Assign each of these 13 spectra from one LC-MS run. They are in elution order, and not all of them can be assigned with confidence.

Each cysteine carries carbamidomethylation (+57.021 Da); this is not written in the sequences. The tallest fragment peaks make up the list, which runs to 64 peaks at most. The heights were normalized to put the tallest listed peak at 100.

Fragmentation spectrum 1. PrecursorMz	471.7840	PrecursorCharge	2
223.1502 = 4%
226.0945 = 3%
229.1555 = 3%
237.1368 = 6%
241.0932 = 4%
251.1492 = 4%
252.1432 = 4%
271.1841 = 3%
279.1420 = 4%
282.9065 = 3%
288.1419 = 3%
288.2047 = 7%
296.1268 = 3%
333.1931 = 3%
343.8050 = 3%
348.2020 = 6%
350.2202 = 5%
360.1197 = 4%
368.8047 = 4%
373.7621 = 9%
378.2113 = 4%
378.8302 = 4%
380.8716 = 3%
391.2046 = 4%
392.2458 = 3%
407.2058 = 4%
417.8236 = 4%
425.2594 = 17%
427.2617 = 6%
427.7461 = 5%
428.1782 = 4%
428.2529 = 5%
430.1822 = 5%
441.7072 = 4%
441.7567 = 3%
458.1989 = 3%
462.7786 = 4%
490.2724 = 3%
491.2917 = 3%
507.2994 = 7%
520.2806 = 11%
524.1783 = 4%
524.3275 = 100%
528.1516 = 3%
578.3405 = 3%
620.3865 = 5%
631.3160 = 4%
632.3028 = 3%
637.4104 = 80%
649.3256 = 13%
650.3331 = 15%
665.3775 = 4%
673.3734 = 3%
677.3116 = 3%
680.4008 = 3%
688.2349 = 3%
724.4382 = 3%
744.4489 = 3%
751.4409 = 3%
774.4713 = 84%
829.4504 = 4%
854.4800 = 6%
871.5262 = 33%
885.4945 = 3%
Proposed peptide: APHLVHLR
Estimated confidence: 99%
Matched intensity: 62%; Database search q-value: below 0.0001; Measured neutral mass: 941.553 Da
Labelled peaks:
- y2, 288.2047
- y3, 425.2594
- y4, 524.3275
- y5, 637.4104
- y6, 774.4713
- y7, 871.5262
- y4-17, 507.2994
- y5-17, 620.3865
- y7-17^2, 427.7461
- b3-18, 288.1419
- p-18^2, 462.7786
- int HL, 251.1492
- int PHL, 348.2020
- int HLV, 350.2202

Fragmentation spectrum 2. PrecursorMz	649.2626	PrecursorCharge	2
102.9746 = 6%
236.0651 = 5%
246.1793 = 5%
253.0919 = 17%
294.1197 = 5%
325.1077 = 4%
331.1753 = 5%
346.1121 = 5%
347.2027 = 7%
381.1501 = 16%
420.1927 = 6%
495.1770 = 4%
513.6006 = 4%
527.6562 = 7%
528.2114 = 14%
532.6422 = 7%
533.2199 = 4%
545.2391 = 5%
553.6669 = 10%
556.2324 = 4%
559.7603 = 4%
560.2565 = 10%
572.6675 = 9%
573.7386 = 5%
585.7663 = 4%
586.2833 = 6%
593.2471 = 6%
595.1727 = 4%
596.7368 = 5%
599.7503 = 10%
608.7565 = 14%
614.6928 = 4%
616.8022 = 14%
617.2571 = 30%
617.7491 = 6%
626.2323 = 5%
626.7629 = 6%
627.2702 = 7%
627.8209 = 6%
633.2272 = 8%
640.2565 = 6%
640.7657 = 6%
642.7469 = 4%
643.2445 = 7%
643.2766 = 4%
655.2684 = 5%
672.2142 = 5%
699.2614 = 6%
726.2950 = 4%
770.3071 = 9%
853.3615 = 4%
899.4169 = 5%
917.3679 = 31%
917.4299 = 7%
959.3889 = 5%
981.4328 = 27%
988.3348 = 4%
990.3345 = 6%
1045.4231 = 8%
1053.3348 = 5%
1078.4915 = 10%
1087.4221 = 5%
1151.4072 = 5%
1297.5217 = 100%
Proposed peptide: DHQFDM[Oxidation]M[Oxidation]DVK
Estimated confidence: 99%
Matched intensity: 32%; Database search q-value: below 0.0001; Measured neutral mass: 1296.511 Da
Labelled peaks:
- y2, 246.1793
- y5, 655.2684
- y6, 770.3071
- y7, 917.3679
- y8, 1045.4231
- b2, 253.0919
- b3, 381.1501
- b4, 528.2114
- b5, 643.2445
- b9, 1151.4072
- y8-64, 981.4328
- b8-64, 988.3348
- p-64^2, 617.2571
- p-18^2, 640.2565

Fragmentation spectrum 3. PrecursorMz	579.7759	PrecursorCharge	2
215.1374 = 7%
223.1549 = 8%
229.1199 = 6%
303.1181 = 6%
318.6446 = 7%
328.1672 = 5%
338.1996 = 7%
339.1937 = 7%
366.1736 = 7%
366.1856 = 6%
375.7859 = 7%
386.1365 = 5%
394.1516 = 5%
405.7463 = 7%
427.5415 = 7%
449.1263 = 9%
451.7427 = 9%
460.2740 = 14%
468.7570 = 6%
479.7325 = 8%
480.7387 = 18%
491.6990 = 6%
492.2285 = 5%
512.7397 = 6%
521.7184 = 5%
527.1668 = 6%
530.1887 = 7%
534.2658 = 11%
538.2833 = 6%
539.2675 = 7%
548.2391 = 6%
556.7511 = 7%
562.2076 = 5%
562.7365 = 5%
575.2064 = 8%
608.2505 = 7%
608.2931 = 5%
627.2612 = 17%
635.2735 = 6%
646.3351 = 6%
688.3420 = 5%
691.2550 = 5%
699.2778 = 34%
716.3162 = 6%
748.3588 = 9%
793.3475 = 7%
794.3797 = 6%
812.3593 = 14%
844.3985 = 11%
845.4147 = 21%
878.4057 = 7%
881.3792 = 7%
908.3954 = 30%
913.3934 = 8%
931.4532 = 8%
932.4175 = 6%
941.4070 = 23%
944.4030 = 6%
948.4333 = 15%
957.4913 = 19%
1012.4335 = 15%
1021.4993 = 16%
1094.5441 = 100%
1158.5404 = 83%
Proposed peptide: HLDM[Oxidation]ADLEAK
Estimated confidence: 99%
Matched intensity: 39%; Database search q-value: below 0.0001; Measured neutral mass: 1157.537 Da
Labelled peaks:
- y4, 460.2740
- y6, 646.3351
- y8, 908.3954
- y9, 1021.4993
- b3, 366.1736
- b6, 699.2778
- b7, 812.3593
- b8, 941.4070
- b9, 1012.4335
- y8-64, 844.3985
- b6-64, 635.2735
- b7-64, 748.3588
- b9-64, 948.4333
- a2, 223.1549
- p, 1158.5404

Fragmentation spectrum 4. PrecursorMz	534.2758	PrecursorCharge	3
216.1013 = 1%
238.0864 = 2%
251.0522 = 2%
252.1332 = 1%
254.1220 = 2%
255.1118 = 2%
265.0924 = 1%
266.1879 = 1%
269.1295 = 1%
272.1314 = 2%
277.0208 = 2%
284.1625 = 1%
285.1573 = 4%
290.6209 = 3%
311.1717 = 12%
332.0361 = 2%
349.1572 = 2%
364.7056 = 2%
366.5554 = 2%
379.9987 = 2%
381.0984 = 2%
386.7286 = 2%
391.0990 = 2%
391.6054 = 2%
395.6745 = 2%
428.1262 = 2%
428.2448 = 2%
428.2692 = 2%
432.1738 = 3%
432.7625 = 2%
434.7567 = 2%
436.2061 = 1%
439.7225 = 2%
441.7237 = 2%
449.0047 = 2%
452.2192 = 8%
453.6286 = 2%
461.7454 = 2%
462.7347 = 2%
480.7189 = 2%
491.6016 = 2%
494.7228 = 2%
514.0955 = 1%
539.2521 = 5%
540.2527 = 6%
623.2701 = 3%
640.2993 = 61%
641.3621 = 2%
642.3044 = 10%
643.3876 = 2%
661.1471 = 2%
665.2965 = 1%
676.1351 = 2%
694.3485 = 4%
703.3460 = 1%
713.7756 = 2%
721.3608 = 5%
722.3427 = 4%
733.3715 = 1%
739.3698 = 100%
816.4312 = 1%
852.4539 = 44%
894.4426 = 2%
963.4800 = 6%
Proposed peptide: no confident match
Measured neutral mass: 1599.806 Da

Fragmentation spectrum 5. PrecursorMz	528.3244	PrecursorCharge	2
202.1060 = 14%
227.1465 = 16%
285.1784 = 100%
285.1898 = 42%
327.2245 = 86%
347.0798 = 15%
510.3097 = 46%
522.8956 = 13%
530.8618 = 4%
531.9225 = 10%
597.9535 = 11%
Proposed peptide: GVKPQAKTVK
Estimated confidence: 60%
Measured neutral mass: 1054.634 Da
Labelled peaks:
- b3, 285.1898
- b5, 510.3097

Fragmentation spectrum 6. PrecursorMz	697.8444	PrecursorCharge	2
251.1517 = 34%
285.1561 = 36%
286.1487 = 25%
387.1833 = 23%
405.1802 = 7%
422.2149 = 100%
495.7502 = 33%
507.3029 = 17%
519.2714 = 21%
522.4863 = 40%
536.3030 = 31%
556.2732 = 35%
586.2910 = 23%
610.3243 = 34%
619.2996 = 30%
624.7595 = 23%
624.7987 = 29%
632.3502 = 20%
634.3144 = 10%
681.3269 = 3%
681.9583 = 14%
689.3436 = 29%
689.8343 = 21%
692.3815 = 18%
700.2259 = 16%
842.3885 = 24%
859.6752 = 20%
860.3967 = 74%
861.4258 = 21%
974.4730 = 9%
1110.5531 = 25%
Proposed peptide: NGLHLPEETQEK
Estimated confidence: 99%
Matched intensity: 50%; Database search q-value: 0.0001; Measured neutral mass: 1393.674 Da
Labelled peaks:
- y5, 634.3144
- y7, 860.3967
- y9, 1110.5531
- b3, 285.1561
- b4, 422.2149
- b6, 632.3502
- b11^2, 624.7987
- y3-17, 387.1833
- y7-18, 842.3885
- b4-17, 405.1802
- b9-17, 974.4730
- p-17^2, 689.3436
- int LH, 251.1517

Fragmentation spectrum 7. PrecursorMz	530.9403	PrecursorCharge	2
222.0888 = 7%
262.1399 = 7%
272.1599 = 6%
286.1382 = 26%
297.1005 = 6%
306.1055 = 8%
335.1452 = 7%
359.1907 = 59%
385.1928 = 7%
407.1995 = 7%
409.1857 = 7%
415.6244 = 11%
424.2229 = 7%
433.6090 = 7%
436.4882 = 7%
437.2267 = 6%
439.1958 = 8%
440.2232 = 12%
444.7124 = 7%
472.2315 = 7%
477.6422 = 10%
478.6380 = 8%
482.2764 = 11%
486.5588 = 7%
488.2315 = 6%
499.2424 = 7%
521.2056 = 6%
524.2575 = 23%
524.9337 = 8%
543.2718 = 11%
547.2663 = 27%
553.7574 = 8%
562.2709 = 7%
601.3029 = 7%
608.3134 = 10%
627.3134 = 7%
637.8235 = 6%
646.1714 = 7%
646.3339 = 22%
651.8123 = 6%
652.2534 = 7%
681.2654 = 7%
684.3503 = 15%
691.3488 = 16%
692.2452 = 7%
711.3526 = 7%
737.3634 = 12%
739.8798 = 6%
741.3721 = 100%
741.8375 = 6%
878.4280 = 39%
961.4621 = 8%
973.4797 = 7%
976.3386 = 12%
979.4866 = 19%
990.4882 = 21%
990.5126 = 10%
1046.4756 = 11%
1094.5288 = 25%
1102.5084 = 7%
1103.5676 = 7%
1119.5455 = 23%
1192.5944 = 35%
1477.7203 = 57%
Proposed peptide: unidentified
Measured neutral mass: 1059.866 Da

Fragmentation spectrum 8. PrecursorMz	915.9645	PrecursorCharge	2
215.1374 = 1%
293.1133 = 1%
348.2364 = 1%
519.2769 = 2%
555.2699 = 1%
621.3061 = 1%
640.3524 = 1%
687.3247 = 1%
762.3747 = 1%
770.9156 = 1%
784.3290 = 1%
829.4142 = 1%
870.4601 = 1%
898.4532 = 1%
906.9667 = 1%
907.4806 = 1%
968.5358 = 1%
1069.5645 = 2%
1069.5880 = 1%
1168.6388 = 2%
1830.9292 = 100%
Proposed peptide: YEELQVTVGRHGDSLK
Estimated confidence: 90%
Matched intensity: 89%; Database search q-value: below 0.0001; Measured neutral mass: 1829.914 Da
Labelled peaks:
- y5, 519.2769
- y9, 968.5358
- y10, 1069.5645
- y11, 1168.6388
- b2, 293.1133
- b6, 762.3747
- y12-17^2, 640.3524
- p-18^2, 906.9667
- p, 1830.9292

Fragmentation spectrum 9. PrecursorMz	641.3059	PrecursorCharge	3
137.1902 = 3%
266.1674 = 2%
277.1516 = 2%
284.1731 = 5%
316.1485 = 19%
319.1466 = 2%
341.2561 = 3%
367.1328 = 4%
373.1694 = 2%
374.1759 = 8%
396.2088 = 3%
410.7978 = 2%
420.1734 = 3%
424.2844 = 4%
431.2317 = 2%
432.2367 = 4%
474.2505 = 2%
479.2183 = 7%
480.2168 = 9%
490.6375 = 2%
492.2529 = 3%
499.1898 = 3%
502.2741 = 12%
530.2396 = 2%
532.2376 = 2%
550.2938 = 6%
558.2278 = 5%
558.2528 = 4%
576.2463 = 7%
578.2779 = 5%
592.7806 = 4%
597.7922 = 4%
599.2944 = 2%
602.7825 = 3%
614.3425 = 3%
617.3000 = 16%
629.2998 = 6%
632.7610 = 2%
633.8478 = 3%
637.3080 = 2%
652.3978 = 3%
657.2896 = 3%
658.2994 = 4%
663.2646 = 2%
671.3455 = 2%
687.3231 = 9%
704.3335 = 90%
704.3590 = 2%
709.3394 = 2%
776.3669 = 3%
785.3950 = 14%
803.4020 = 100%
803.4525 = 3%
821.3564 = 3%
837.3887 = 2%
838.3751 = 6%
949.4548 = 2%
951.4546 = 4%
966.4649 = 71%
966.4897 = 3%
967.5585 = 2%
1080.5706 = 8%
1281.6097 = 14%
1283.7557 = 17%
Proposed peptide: none found
Measured neutral mass: 1920.896 Da

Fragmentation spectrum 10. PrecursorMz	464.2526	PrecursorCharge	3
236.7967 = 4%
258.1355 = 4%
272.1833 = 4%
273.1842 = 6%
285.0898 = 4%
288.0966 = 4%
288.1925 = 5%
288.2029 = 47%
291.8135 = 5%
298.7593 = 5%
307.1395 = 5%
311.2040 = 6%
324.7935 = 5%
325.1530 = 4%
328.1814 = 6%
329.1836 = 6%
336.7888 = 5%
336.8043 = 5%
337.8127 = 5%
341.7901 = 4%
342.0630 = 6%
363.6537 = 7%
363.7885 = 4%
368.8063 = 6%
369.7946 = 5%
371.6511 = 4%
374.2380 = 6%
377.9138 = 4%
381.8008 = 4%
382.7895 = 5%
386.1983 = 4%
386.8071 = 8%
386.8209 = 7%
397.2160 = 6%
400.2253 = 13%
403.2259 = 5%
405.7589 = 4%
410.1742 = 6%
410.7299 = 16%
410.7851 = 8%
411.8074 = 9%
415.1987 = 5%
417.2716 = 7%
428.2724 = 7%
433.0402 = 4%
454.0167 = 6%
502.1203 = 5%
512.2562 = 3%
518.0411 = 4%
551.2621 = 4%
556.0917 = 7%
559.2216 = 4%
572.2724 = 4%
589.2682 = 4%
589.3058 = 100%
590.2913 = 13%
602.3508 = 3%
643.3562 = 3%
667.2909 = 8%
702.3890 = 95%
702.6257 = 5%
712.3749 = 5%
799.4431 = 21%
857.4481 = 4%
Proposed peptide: no confident match
Measured neutral mass: 1389.736 Da

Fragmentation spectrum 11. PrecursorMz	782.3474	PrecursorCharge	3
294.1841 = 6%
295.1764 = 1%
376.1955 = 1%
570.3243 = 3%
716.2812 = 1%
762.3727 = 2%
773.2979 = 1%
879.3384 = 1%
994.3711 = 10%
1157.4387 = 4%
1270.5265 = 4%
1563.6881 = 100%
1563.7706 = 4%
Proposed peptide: unassigned
Measured neutral mass: 2344.020 Da

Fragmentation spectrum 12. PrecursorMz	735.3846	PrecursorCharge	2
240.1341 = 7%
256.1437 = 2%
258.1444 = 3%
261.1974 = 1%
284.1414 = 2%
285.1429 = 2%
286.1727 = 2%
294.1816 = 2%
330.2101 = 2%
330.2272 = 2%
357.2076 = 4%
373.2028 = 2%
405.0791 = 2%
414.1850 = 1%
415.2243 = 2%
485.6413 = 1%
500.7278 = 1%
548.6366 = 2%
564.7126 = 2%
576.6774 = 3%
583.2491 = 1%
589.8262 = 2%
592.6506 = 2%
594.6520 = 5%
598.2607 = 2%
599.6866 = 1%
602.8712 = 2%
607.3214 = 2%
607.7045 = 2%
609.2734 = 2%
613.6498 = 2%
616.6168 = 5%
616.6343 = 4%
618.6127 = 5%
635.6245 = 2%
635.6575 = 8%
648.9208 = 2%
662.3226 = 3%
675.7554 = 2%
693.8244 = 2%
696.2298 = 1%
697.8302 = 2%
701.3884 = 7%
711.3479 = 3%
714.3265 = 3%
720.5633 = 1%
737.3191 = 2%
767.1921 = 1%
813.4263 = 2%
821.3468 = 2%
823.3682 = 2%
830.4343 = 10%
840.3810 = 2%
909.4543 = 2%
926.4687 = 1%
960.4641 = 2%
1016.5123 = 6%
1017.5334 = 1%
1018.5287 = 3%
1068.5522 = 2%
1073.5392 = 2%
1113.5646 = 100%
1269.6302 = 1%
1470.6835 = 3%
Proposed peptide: ASVVPWENAIEVR
Estimated confidence: 90%
Matched intensity: 54%; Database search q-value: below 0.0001; Measured neutral mass: 1468.755 Da
Labelled peaks:
- y6, 701.3884
- y7, 830.4343
- y8, 1016.5123
- y9, 1113.5646
- b3, 258.1444
- b4, 357.2076
- b3-18, 240.1341
- int SVV, 286.1727
- int PWENA, 598.2607
- int PWENAI, 711.3479

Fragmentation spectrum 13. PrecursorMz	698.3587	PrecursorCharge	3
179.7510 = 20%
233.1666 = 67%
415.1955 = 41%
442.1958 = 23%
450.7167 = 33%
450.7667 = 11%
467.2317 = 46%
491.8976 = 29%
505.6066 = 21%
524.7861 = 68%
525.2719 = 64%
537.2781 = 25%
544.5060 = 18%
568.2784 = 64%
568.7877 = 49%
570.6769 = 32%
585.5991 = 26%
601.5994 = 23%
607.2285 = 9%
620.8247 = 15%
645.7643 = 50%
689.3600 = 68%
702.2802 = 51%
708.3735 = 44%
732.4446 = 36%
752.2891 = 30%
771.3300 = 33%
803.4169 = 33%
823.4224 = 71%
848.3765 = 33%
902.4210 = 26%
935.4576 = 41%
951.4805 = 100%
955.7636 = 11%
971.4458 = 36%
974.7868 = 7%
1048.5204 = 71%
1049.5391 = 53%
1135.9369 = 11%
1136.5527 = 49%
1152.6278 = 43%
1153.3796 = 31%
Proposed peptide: not identified
Measured neutral mass: 2092.054 Da

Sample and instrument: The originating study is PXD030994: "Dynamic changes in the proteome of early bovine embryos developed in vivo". In terms of species, the sample is from Bos taurus. Recorded for this sample: strain: Holstein (donor dams); material: pooled embryos; setting: developed in vivo; time: blastocyst. The proteins underwent trypsin digestion. MS used: timsTOF Pro.